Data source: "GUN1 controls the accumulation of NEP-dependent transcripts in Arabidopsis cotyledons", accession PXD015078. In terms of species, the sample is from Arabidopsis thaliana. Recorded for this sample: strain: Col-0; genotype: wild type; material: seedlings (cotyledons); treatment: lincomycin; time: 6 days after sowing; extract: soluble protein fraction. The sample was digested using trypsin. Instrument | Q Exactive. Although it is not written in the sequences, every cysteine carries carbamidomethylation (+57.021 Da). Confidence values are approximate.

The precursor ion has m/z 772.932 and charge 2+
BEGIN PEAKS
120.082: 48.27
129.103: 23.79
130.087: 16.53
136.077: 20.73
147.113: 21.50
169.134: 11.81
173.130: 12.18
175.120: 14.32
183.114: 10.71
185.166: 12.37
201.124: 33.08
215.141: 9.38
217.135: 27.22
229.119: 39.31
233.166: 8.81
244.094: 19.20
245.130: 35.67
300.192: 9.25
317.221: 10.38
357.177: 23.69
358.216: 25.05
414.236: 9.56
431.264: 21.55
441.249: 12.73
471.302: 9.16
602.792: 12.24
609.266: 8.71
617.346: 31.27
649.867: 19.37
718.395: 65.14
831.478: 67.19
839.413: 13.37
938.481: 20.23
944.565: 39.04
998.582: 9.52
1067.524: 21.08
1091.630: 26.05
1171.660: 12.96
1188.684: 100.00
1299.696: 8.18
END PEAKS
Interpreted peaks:
120.082  imm(F)
129.103  y1-H2O
130.087  y1-NH3
147.113  y1
201.124  a2
215.141  int LT
217.135  int PF-CO
229.119  b2
244.094  int DQ
245.130  int PF
300.192  y3-NH3
317.221  y3
357.177  b3
358.216  int PFL
414.236  y4-NH3
431.264  y4
471.302  int PFLL
617.346  y5
649.867  y11-H2O^2
718.395  y6
831.478  y7
944.565  y8
1091.630  y9
1171.660  y10-NH3
1188.684  y10
Candidate: LDQPFLLTWNGIK (0.99)
Formula: C74H113N17O19; Theoretical neutral mass: 1543.8399 Da; Explained intensity: 79%; Bond coverage: 10 of 12; Stretches of unproven order: L1-D2, G11-I12